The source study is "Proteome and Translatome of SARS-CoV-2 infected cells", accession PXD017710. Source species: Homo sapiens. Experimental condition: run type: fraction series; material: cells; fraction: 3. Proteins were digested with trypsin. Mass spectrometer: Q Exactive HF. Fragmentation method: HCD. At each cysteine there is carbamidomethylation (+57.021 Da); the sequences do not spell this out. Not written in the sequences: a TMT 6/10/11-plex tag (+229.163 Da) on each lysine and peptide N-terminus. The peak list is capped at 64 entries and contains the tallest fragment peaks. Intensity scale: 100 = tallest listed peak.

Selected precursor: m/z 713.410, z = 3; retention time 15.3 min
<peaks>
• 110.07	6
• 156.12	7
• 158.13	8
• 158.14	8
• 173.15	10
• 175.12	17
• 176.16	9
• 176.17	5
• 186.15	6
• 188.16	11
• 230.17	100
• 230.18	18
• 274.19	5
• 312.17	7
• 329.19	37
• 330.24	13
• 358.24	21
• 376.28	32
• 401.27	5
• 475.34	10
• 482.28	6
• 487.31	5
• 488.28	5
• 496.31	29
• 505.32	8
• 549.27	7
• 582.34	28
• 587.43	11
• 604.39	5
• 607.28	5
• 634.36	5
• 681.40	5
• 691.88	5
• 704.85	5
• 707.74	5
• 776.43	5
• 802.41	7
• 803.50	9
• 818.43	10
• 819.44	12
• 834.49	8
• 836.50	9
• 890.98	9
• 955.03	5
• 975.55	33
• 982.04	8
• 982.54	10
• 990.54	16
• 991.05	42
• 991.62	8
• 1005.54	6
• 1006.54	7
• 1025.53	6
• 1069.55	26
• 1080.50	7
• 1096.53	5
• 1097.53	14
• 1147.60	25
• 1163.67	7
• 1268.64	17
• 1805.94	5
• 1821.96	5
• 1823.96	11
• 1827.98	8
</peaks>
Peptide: KSEGDGDKEEK, almost certain, 99%
PTMs: only the fixed ones; Molecular formula: C80[13C]16H160N18[15N]4O31; Cleavages seen: 7 of 10; Source protein: Serrate RNA effector molecule homolog (SRRT, Q9BXP5); Protein positions: 327-337; Organism: Homo sapiens; Precursor neutral mass: 2137.208 Da
Fragment matches:
intact tag: 230.17
y1+: 376.28
y2-H2O+: 487.31
b5++: 488.28
y4++: 496.31
y2+: 505.32
y6++: 582.34
b1+: 587.43
y3+: 634.36
p-NH3+++: 707.74
b3+: 803.50
b5+: 975.55
y4+: 991.62
b7+: 1147.60
y6+: 1163.67